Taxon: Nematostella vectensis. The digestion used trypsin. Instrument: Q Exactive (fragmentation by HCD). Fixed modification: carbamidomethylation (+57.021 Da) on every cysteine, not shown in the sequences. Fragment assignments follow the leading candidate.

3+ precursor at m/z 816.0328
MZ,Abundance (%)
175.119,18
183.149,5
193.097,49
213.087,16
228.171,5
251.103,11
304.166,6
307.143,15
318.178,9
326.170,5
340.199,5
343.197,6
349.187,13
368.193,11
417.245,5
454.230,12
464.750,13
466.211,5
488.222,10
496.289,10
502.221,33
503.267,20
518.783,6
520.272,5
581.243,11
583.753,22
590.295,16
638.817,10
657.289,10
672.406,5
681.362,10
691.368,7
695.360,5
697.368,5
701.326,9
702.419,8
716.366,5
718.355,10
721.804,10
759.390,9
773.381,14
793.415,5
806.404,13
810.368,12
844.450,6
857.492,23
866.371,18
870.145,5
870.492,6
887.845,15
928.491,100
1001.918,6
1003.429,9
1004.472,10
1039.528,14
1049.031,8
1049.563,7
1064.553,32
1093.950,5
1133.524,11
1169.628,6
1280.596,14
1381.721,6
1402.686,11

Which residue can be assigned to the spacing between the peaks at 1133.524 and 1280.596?
The peaks are 147.072 apart, matching phenylalanine (F) with residue mass 147.068.

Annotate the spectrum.
466.211 (b4+), 502.221 (b9++), 581.243 (b5+), 583.753 (b10++), 657.289 (b11++), 672.406 (y6+), 721.804 (b12++), 810.368 (parent-NH3+++), 844.450 (y8+), 866.371 (b8+), 887.845 (b15++), 1003.429 (b9+), 1004.472 (y9+), 1093.950 (b19++), 1133.524 (y10+), 1280.596 (y11+)

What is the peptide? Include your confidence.
RGHDDLGDHYFECGDLNNALK [secure, 99%]

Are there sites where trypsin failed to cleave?
1, on the C-terminal side of R1.

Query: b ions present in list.
b4, b5, b8, b9, b10, b11, b12, b15 and b19.

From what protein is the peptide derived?
PCI domain-containing protein (NEMVEDRAFT_v1g189928, A7SHI2), residues 149 to 169.